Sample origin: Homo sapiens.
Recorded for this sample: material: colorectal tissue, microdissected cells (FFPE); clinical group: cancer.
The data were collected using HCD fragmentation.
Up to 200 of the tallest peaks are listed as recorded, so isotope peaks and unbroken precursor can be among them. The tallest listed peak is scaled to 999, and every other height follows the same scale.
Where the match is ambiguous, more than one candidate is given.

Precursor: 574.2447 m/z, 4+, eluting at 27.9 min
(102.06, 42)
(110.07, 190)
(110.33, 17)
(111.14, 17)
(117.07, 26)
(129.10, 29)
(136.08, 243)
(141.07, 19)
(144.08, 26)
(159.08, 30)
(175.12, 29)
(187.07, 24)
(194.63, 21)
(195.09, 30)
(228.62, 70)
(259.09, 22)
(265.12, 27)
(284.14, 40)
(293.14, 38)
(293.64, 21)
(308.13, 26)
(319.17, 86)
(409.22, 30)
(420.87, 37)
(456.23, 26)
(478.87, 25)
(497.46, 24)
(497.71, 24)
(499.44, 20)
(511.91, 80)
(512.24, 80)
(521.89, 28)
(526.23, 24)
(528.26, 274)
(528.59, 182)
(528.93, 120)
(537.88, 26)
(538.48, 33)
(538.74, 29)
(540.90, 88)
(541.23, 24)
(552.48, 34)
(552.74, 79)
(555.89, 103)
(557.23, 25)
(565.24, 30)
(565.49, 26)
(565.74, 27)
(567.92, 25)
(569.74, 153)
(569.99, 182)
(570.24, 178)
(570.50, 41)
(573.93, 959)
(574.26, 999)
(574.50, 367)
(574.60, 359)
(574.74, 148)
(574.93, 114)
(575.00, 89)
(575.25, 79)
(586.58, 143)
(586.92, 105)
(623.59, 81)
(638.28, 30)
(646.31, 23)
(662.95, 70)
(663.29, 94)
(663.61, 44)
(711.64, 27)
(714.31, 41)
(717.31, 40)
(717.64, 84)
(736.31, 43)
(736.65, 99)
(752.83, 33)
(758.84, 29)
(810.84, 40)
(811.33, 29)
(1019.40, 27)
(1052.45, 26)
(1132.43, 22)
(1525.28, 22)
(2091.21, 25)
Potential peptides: {"SGYTQHGSGSGHSSSYEQ(deam)HGSR": 0.99}
Modified residues: deamidation on Q18 | Elemental formula: C92H132N32O38 | Theoretical neutral mass: 2292.9380 Da | Precursor mass error: +5.1 ppm | Cleavages seen: 14 of 21 | Protein match: Hornerin (HRNR, Q86YZ3) | Stretches of unproven order: T4-Q5, S8-G11, S14-Y16, G20-S21
Ion assignments: 102.06 immonium E, 110.07 immonium H, 117.07 a2, 136.08 immonium Y, 175.12 y1, 195.09 HG internal, 228.62 y4(2+), 259.09 EQ(deam) internal, 265.12 YT internal, 284.14 y5-18(2+), 293.14 y5(2+), 293.64 y5(2+) 13C, 308.13 b3, 319.17 y3, 456.23 y4, 521.89 y15(3+), 526.23 y9(2+), 540.90 y16(3+), 541.23 y16(3+) 13C, 552.48 y21(4+), 552.74 y21(4+) 13C, 569.74 y10(2+), 569.99 precursor-17(4+), 570.24 precursor-17(4+) 13C, 586.58 y17(3+), 586.92 y17(3+) 13C, 638.28 y11(2+), 662.95 y19(3+), 663.29 y19(3+) 13C, 714.31 y6, 717.31 y20(3+), 717.64 y20(3+) 13C, 736.31 y21(3+), 736.65 y21(3+) 13C, 810.84 y16(2+), 811.33 y16(2+) 13C